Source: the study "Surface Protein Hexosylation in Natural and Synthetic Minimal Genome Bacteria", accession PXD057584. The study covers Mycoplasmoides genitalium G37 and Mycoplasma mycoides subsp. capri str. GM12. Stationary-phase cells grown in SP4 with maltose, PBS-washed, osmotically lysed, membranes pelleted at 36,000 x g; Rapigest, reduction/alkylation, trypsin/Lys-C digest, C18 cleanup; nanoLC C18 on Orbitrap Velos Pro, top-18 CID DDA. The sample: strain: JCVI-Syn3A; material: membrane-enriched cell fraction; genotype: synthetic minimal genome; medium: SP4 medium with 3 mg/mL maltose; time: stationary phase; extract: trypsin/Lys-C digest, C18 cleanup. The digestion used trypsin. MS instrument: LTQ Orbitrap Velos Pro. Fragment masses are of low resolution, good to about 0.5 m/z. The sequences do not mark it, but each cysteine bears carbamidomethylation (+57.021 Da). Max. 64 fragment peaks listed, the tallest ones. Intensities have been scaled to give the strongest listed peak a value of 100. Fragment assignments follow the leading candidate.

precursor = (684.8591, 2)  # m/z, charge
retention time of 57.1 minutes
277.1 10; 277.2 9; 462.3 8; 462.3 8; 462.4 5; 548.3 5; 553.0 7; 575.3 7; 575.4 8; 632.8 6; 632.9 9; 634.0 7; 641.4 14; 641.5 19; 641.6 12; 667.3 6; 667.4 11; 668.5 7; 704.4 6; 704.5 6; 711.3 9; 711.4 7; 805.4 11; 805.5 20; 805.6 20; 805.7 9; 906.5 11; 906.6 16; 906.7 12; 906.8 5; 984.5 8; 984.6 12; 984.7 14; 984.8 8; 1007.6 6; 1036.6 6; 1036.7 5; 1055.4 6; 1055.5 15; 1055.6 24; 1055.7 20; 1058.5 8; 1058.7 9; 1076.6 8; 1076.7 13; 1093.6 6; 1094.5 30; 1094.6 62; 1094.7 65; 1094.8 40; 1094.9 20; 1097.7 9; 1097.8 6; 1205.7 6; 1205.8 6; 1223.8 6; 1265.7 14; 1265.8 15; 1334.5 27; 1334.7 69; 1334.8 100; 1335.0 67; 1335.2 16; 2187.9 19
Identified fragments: 641.5 y6, 984.7 y9, 1097.7 y10, 711.3 b7-NH3, 1205.7 b12-NH3
Candidates:
1) GDVIDNNPNLGIK, 60%